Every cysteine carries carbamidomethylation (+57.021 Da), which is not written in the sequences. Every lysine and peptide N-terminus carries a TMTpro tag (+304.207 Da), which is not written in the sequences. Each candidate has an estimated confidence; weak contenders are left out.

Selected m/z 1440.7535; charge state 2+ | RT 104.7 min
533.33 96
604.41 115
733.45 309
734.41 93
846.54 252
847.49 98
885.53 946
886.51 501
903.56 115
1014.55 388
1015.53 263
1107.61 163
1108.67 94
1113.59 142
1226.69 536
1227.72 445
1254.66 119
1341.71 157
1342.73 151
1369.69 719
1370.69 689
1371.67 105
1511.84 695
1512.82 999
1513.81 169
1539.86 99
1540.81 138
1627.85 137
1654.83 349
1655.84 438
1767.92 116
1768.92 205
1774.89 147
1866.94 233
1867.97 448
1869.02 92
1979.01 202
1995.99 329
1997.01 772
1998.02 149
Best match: EVAEIGGFFDGLDLVEPGVEQVTR
Confidence: 0.99
Mods: only the fixed ones
Molecular formula: C123[13C]7H203N29[15N]2O42
Theoretical neutral mass: 2879.4877 Da
Mass error: +1.6 ppm
Explained intensity: 72%
Bond coverage: 13 of 23
From protein: S-adenosyl methyltransferase (KY5_6583c, A0A291QIR1)
Residues: 237-260
Species: Streptomyces formicae
Fragment assignments: 533.33 -> b2 | 604.41 -> b3 | 733.45 -> b4 | 734.41 -> b4 13C | 846.54 -> b5 | 847.49 -> b5 13C | 885.53 -> y8 | 886.51 -> y8 13C | 903.56 -> b6 | 1014.55 -> y9 | 1015.53 -> y9 13C | 1107.61 -> b8 | 1108.67 -> b8 13C | 1113.59 -> y10 | 1226.69 -> y11 | 1227.72 -> y11 13C | 1254.66 -> b9 | 1341.71 -> y12 | 1342.73 -> y12 13C | 1369.69 -> b10 | 1370.69 -> b10 13C | 1511.84 -> y14 | 1539.86 -> b12 | 1654.83 -> b13 | 1655.84 -> b13 13C | 1767.92 -> b14 | 1866.94 -> b15 | 1979.01 -> b16-NH3 | 1995.99 -> b16

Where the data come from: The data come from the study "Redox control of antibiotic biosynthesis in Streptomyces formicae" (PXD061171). In terms of species, the sample is from Streptomyces formicae. Conditions of this sample: material: whole-cell biomass; medium: SFM agar; time: 5 days growth. Digestion of the proteins employed trypsin. Fragmentation by CID; spectra measured on Orbitrap Eclipse. The fragment scans are low resolution (about ±0.5 m/z).